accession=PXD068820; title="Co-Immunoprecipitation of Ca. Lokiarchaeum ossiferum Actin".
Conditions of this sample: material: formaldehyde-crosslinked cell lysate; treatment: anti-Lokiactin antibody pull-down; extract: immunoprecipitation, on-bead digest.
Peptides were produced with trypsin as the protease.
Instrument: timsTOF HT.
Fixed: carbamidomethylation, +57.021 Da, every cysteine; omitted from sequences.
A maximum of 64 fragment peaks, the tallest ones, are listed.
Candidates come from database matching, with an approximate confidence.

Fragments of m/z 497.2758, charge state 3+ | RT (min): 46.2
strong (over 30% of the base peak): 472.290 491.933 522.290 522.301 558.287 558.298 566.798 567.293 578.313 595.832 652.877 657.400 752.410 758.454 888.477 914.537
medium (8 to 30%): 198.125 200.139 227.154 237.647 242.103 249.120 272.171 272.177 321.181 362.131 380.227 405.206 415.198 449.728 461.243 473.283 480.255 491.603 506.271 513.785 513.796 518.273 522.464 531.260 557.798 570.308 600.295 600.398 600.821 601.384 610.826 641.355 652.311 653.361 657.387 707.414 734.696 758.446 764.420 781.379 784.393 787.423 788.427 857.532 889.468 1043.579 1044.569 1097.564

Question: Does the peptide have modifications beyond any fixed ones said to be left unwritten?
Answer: No reportable modification.

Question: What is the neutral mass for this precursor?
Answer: With 1.00728 as the proton mass, (m/z − 1.00728) × 3 = 1488.806 Da.

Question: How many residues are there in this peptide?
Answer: 13 amino acid residues.

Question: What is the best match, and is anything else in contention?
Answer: WIFEGVTGKPLSR 0.99

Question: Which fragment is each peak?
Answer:
472.290 → y4
657.400 → y6
758.454 → y7
857.532 → y8
914.537 → y9
1043.579 → y10
522.301 → y10++
595.832 → y11++
558.298 → b10++
513.785 → y10-NH3++
1097.564 → b10-H2O
272.177 → a2
491.603 → precursor-NH3+++
491.933 → precursor-NH3+++ iso1